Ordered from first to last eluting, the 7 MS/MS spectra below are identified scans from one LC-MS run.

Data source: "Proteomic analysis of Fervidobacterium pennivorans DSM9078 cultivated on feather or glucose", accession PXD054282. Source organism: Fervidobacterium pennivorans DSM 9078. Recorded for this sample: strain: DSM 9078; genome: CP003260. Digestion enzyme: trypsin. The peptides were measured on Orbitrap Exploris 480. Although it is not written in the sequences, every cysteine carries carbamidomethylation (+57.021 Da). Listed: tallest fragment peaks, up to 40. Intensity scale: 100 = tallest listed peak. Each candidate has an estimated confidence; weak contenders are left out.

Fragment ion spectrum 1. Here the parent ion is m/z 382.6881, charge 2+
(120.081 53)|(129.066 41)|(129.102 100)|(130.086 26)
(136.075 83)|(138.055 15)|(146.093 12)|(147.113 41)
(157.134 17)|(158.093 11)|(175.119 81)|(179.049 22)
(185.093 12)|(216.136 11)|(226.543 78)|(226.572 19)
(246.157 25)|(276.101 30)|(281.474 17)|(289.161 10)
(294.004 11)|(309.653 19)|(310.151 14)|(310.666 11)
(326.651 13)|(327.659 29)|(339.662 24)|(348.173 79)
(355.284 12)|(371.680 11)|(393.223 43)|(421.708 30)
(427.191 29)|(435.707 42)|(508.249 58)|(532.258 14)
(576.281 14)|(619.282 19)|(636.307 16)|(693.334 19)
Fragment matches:
y1 +R: 175.119
y2 +A: 246.157
y3 +F: 393.223
y4 +D: 508.249
y5 +Q: 636.307
y6 +G: 693.334
b2 +AG: 129.066
y1-NH3: 158.093
y5-NH3: 619.282
y5-H2O++: 309.653
y5-NH3++: 310.151
imm F: 120.081
Sequence: AGQDFAR
Probability correct: 99%
Theoretical neutral mass: 763.3613 Da
Intensity explained: 33%
Bond coverage: 6 of 6
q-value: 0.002
Protein's organism: Fervidobacterium pennivorans

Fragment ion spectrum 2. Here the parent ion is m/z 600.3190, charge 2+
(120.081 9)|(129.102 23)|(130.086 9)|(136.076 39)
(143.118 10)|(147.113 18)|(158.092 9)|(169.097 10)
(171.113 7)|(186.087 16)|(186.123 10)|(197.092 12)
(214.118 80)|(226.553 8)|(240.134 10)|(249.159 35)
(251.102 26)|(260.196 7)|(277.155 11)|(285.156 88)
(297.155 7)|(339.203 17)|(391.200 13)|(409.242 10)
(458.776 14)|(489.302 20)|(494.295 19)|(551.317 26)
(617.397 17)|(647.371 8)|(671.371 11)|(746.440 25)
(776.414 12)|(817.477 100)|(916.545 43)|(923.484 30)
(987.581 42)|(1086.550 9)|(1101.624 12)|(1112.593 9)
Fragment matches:
y1 +K: 147.113
y6: 647.371
y7 +E: 776.414
y8 +F: 923.484
y9 +Y: 1086.550
b2 +IY: 277.155
y1-H2O: 129.102
y1-NH3: 130.086
a2: 249.159
imm F: 120.081
imm Y: 136.076
Sequence: IYFEDGKVTK
Probability correct: 90%
Theoretical neutral mass: 1198.6234 Da
Intensity explained: 23%
Bond coverage: 5 of 9
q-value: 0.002
Protein's organism: Fervidobacterium pennivorans

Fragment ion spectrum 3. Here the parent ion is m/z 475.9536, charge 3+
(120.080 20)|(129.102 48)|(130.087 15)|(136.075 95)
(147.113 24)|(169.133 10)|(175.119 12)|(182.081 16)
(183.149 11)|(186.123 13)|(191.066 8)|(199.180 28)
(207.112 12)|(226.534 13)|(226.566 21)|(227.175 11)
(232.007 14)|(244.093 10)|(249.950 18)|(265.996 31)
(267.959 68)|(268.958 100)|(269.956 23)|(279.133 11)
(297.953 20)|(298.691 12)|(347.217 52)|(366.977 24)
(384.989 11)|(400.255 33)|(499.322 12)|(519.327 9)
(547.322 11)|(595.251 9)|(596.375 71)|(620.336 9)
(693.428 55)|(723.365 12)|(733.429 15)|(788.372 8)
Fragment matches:
y1 +K: 147.113
y4 +GPV: 400.255
y5 +V: 499.322
y6 +P: 596.375
y6++: 298.691
y7 +P: 693.428
y7++: 347.217
b2 +GK: 186.123
b7: 733.429
y1-H2O: 129.102
y1-NH3: 130.087
int. PPVGPV: 547.322
imm Y: 136.075
Sequence: GKIIYSAPPVGPVK
Probability correct: 90%
Theoretical neutral mass: 1424.8391 Da
Intensity explained: 46%
Bond coverage: 6 of 13
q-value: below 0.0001
Protein's organism: Fervidobacterium pennivorans

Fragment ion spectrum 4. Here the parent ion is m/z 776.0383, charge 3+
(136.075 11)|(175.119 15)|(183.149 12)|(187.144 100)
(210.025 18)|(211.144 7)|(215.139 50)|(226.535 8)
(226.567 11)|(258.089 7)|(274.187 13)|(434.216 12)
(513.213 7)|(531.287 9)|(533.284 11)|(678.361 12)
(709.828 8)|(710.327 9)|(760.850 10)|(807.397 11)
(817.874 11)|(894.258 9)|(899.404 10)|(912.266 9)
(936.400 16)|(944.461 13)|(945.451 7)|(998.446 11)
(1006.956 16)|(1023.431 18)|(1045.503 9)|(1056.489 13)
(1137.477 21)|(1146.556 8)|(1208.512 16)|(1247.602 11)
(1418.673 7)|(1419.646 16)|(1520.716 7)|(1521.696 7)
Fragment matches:
y1 +R: 175.119
y2 +V: 274.187
y5 +GAE: 531.287
y6 +F: 678.361
y7 +E: 807.397
y8 +H: 944.461
y9 +T: 1045.503
y10 +T: 1146.556
y11 +T: 1247.602
y13 +GD: 1419.646
y13++: 710.327
y14 +T: 1520.716
y14++: 760.850
y15++ +N: 817.874
y16++ +Y: 899.404
y19++ +GGT: 1006.956
y20++ +V: 1056.489
b2 +TI: 215.139
y19-NH3++: 998.446
a2: 187.144
imm Y: 136.075
Sequence: TIVGGTYNTGDTTTHEFGAEVR
Probability correct: 99%
Theoretical neutral mass: 2325.0873 Da
Intensity explained: 63%
Bond coverage: 15 of 21
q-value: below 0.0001
Protein's organism: Fervidobacterium pennivorans

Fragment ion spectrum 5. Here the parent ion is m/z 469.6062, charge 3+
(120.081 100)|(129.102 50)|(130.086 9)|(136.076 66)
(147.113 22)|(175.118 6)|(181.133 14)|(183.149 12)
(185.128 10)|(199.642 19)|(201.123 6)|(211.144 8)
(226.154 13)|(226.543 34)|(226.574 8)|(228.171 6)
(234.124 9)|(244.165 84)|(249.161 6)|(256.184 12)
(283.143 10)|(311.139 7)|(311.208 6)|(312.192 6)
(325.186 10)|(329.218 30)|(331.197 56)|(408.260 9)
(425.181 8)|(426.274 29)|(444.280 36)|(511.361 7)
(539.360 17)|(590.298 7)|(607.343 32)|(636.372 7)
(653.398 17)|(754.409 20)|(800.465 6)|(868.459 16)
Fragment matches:
y1 +K: 147.113
y2 +P: 244.165
y3 +S: 331.197
y4 +I: 444.280
y5 +Y: 607.343
y6 +F: 754.409
y7 +N: 868.459
b2 +KV: 228.171
b3 +T: 329.218
b4 +P: 426.274
b5 +I: 539.360
b6 +N: 653.398
b7 +F: 800.465
y1-H2O: 129.102
y1-NH3: 130.086
y2-H2O: 226.154
b2-NH3: 211.144
b3-H2O: 311.208
b3-NH3: 312.192
b4-H2O: 408.260
b6-NH3: 636.372
a5: 511.361
int. VT: 201.123
int. FY-CO: 283.143
int. FY: 311.139
int. PIN: 325.186
int. NFY: 425.181
imm F: 120.081
imm Y: 136.076
Sequence: KVTPINFYISPK
Probability correct: 99%
Theoretical neutral mass: 1405.7969 Da
Intensity explained: 83%
Bond coverage: 10 of 11
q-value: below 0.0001
Protein's organism: Fervidobacterium pennivorans

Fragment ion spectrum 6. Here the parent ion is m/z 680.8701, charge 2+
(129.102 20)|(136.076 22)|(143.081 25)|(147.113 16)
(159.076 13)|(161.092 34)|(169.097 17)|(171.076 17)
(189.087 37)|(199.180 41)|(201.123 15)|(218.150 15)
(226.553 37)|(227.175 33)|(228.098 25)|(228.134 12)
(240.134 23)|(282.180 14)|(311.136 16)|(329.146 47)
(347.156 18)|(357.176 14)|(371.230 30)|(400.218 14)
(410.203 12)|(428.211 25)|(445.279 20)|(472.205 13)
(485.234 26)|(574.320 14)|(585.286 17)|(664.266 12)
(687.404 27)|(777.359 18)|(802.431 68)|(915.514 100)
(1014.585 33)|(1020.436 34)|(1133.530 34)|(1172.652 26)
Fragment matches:
y1 +K: 147.113
y2 +A: 218.150
y4 +NI: 445.279
y5 +E: 574.320
y6 +L: 687.404
y7 +D: 802.431
y8 +I: 915.514
y9 +V: 1014.585
y11 +GT: 1172.652
b2 +ST: 189.087
b4 +GT: 347.156
y1-H2O: 129.102
y2-NH3: 201.123
b2-H2O: 171.076
b3-H2O: 228.098
b4-H2O: 329.146
b5-H2O: 428.211
a2: 161.092
int. TG: 159.076
int. NI: 228.134
int. LEN: 357.176
int. GTVI: 371.230
int. DLEN: 472.205
Sequence: STGTVIDLENIAK
Probability correct: 99%
Theoretical neutral mass: 1359.7246 Da
Intensity explained: 62%
Bond coverage: 9 of 12
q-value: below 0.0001
Protein's organism: Fervidobacterium pennivorans

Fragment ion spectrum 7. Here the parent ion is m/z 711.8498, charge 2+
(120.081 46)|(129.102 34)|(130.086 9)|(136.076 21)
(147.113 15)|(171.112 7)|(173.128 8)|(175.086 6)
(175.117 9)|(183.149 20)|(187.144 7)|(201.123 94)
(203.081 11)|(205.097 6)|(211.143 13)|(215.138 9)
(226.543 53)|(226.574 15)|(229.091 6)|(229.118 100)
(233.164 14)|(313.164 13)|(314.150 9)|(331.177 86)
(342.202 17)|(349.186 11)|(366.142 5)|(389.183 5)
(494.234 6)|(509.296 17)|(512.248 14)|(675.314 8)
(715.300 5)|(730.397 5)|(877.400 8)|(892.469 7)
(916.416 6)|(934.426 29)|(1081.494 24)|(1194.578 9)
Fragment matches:
y1 +K: 147.113
y2 +W(ox): 349.186
y3 +Y: 512.248
y4 +Y: 675.314
y6 +TT: 877.400
y7 +G: 934.426
y8 +F: 1081.494
y9 +L: 1194.578
b2 +DL: 229.118
b3 +L: 342.202
y1-H2O: 129.102
y1-NH3: 130.086
y2-H2O: 331.177
y3-H2O: 494.234
y7-H2O: 916.416
a2: 201.123
int. FG: 205.097
int. YW(ox): 366.142
imm F: 120.081
imm Y: 136.076
Sequence: DLLFGTTYYW(ox)K
Probability correct: 90%
Theoretical neutral mass: 1421.6867 Da
Intensity explained: 70%
Bond coverage: 8 of 10
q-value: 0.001
Protein's organism: Fervidobacterium pennivorans